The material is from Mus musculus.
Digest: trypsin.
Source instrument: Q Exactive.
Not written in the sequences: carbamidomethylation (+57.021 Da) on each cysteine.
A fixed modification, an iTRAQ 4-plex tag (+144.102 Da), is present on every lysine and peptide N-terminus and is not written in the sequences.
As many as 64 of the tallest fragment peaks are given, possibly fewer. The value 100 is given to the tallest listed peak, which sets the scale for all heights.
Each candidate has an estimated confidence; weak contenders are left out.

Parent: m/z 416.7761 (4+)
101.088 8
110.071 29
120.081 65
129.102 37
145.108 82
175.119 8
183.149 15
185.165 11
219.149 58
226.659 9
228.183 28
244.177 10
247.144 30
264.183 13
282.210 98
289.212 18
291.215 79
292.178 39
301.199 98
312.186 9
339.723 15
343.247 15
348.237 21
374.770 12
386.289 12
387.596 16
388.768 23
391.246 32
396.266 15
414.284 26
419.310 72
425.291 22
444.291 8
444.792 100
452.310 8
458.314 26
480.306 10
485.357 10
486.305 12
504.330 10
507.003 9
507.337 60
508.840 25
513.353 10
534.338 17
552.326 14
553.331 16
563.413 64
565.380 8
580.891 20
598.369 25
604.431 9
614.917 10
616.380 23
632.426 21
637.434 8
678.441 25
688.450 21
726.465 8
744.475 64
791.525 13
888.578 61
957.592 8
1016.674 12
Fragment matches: 120.081 -> immonium F | 145.108 -> tag ion | 264.183 -> a(1) | 282.210 -> y(2) 2+ | 291.215 -> y(1) | 292.178 -> b(1) | 339.723 -> y(3) 2+ | 386.289 -> internal IK | 387.596 -> y(6) 3+ | 388.768 -> b(4) 2+ | 391.246 -> b(2) | 396.266 -> y(4) 2+ | 425.291 -> y(7) 3+ | 444.792 -> y(5) 2+ | 458.314 -> y(8) 3+ | 485.357 -> internal VIK | 504.330 -> b(3) | 563.413 -> y(2) | 580.891 -> y(6) 2+ | 598.369 -> internal KPID | 637.434 -> y(7) 2+ | 678.441 -> y(3) | 791.525 -> y(4) | 888.578 -> y(5)
Interpretation: FVIKPIDKK (0.90)
Modifications: only the fixed ones
Formula: C69[13C]12H138N16[15N]4O16
Precursor error: -7.8 ppm
Share of listed intensity explained: 50%
Bond coverage: 8 of 8
Residues the ladder does not order: none